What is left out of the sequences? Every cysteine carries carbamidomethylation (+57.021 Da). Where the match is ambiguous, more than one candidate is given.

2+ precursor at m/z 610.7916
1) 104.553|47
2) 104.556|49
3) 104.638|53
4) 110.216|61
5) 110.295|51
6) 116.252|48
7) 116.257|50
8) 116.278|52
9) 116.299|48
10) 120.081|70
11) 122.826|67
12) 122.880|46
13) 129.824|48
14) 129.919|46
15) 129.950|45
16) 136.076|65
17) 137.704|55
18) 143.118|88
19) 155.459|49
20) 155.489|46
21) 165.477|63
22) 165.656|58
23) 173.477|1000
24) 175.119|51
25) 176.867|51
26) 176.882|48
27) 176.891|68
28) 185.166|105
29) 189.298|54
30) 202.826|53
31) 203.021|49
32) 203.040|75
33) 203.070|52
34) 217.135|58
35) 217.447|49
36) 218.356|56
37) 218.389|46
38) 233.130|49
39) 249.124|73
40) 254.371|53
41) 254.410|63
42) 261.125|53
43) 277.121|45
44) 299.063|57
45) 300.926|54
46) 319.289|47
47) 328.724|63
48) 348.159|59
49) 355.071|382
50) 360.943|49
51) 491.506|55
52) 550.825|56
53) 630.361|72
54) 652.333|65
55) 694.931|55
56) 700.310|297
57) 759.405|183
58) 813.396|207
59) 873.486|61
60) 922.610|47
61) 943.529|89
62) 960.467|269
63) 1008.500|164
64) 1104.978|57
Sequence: YPFICTTYR
Est. probability: 99%
Not ruled out: n/a
Modifications: only the fixed ones
Matched intensity: 18%
Bonds covered: 4 of 8
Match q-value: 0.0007
Order taken from the database: Y1-P2, C5-Y8
Explained peaks: imm(F) (120.08) | imm(Y) (136.08) | y1 (175.12) | a2 (233.13) | b2 (261.13) | y5 (700.31) | y6 (813.40) | y7 (960.47)
Another precursor seems to contribute: EFAIEVNEIR [z=2] - b2 (277.12) | b3 (348.16) | y5 (630.36) | y6 (759.41) | y8 (943.53)

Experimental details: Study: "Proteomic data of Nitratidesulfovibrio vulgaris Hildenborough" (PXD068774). Organism(s): Nitratidesulfovibrio vulgaris str. Hildenborough. Sample details: strain: Hildenborough DSM 644; material: whole cell pellet; treatment: no sulfamethoxazole; dose: 0 µM; medium: hydrogen, acetate, sulfate; time: day 31, late stationary phase; extract: tryptic digest of crude extract. Proteins were cut into peptides with trypsin. These are HCD spectra acquired on Orbitrap Fusion.